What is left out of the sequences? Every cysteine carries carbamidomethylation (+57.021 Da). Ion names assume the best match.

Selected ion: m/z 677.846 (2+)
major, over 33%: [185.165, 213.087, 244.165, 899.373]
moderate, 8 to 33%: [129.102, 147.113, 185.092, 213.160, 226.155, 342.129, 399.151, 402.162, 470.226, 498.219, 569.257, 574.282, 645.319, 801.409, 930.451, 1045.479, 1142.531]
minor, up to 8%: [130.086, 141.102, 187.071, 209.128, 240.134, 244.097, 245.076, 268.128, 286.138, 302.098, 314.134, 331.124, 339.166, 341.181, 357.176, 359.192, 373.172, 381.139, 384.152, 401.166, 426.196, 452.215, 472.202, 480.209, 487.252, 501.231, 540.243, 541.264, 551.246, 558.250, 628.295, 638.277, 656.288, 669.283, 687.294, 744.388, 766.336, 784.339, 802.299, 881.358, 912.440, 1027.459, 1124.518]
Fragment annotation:
y1	147.11
y2	244.17
y3	359.19
y4	487.25
y5	574.28
y6	645.32
y7	744.39
y8	801.41
y9	930.45
y10	1045.48
y11	1142.53
b2	213.16
y1-18	129.10
y1-17	130.09
y2-18	226.16
y3-18	341.18
y4-17	470.23
y6-17	628.30
y9-18	912.44
y10-18	1027.46
y11-18	1124.52
a2	185.17
internal PD-28	185.09
internal EG	187.07
internal PD	213.09
internal DE	245.08
internal EGV-18	268.13
internal EGV	286.14
internal DEG	302.10
internal SQD	331.12
internal PDE	342.13
internal EGVA	357.18
internal PDEG	399.15
internal DEGV	401.17
internal ASQD	402.16
internal PDEGV	498.22
internal PDEGVA	569.26
Top hit: VIPDEGVASQDPK
Estimated confidence: very strong, 99%
Formula: C58H95N15O22; Calculated monoisotopic mass: 1353.6776 Da; Bonds covered: 11 of 12; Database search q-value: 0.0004; Stretches of unproven order: V1-I2

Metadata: Organisms in this study: Spodoptera frugiperda and Trichoplusia ni. Recorded for this sample: strain: Sf21; material: cells; extract: tryptic peptides, high pH reversed-phase prefractionated; method: MaxQuant Andromeda peak list, HCD FTMS. Enzyme used for proteolysis: trypsin. Note that fragments of known charge are reported as if singly charged.